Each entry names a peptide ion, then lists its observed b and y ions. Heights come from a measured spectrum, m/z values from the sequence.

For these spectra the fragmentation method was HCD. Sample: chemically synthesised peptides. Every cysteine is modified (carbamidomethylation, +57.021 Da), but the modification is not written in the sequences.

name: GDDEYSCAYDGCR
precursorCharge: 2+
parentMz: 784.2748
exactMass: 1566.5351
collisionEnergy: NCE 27
x: [175.119,288.083,392.171,417.125,507.198,580.189,670.261,741.298,901.329,988.361,1151.424]
h: [0.295,0.238,0.237,0.244,0.213,0.170,0.384,0.271,0.395,1.000,0.344]
assignment: ["y1","b3","y3","b4","y4","b5","y5","y6","y7","y8","y9"]

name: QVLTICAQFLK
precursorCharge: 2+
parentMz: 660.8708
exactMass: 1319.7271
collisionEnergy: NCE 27
x: [147.113,228.134,260.197,341.218,383.699,440.241,442.266,490.765,535.324,547.307,555.350,606.361,766.392,879.476,914.476,980.523,1093.607,1192.676]
h: [0.138,0.498,0.092,0.169,0.014,0.064,0.058,0.069,0.080,0.072,0.022,0.218,1.000,0.580,0.008,0.794,0.999,0.042]
assignment: ["y1","b2","y2","b3","y6++","y7++","b4","y8++","y4","y9++","b5","y5","y6","y7","b8","y8","y9","y10"]

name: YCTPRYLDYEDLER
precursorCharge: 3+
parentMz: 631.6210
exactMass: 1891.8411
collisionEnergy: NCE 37
x: [175.119,324.101,417.246,532.273,661.315,734.857,785.381,824.378,865.396,939.405,1052.490,1069.477,1215.553]
h: [0.700,0.152,0.819,0.414,0.250,0.671,0.678,0.701,1.000,0.275,0.359,0.172,0.176]
assignment: ["y1","b2","y3","y4","y5","y11++","y12++","y6","y13++","y7","y8","b8","y9"]

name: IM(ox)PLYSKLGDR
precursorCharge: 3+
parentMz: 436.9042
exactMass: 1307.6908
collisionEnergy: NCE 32
x: [175.119,230.629,261.127,290.146,338.193,347.167,358.180,419.725,460.251,471.264,476.267,524.793,588.346,598.311,675.378,838.442,951.526,1048.579]
h: [0.553,0.023,0.208,0.029,0.066,0.336,0.058,0.267,0.506,0.025,0.185,0.666,0.344,0.070,0.602,1.000,0.260,0.027]
assignment: ["y1","y4++","b2","y2","y6++","y3","b3","y7++","y4","b4","y8++","y9++","y5","y10++","y6","y7","y8","y9"]

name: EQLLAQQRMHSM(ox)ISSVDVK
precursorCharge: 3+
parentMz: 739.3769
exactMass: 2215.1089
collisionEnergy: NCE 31
x: [147.113,246.181,258.108,361.208,371.193,618.319,634.341,703.350,735.353,791.895,831.409,835.411,866.927,923.469,980.011,985.975]
h: [0.338,1.000,0.539,0.058,0.255,0.052,0.051,0.036,0.113,0.043,0.249,0.231,0.501,0.219,0.283,0.396]
assignment: ["y1","y2","b2","y3","b3","b10++","y6","y12++","b12++","b13++","y14++","b14++","y15++","y16++","y17++","b17++"]

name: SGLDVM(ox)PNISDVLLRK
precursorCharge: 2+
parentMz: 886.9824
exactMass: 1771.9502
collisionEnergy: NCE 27
x: [147.113,258.145,303.214,373.172,416.298,472.240,529.382,577.848,619.276,628.450,651.366,700.900,758.414,813.930,814.956,830.509,943.455,1057.636,1154.689,1301.725,1470.751]
h: [0.048,0.052,0.036,0.157,0.053,0.145,0.038,0.055,0.196,0.065,0.131,0.185,0.141,0.029,0.052,0.124,0.047,0.037,1.000,0.217,0.033]
assignment: ["y1","b3","y2","b4","y3","b5","y4","y10++","b6","y5","y11++","y12++","y13++","b15++","y14++","y7","b9","y9","y10","y11","b14"]

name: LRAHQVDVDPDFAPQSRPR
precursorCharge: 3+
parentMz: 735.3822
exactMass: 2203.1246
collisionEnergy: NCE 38
x: [175.119,270.192,272.172,303.677,353.211,370.712,406.230,410.725,478.288,479.764,515.305,517.773,537.278,585.804,606.347,623.812,643.363,692.852,705.415,740.416,811.453,820.442,919.511,958.522,1034.538,1073.549,1170.601,1246.617]
h: [0.189,0.055,0.134,0.154,0.033,0.450,0.106,0.287,0.134,0.551,0.043,0.173,0.065,1.000,0.083,0.093,0.172,0.035,0.045,0.348,0.057,0.458,0.051,0.066,0.872,0.180,0.085,0.148]
assignment: ["y1","b2","y2","b5++","b6++","y6++","y7++","b7++","b4","y8++","y4","b9++","y9++","y10++","b5","b11++","y5","y12++","b6","y6","y7","b7","b8","y8","b9","y9","y10","b11"]

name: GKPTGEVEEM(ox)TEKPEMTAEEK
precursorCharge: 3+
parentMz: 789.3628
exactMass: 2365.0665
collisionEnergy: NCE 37
x: [147.113,186.124,276.155,283.176,384.224,405.198,467.713,476.235,531.760,577.283,646.806,708.323,720.323,784.845,837.366,849.366,898.900,927.442,934.419,963.421,991.932,1042.456,1062.514,1090.982,1191.556,1292.604,1439.639,1568.682,1697.724]
h: [0.183,0.363,0.274,0.028,0.015,0.103,0.072,0.201,0.033,0.196,0.016,0.164,0.045,0.052,0.069,0.050,0.063,0.019,1.000,0.022,0.076,0.086,0.211,0.046,0.096,0.111,0.032,0.032,0.025]
assignment: ["y1","b2","y2","b3","b4","y3","y8++","y4","y9++","y5","y11++","y6","y12++","y13++","y7","y14++","y15++","b9","y8","y16++","y17++","y18++","y9","y19++","y10","y11","y12","y13","y14"]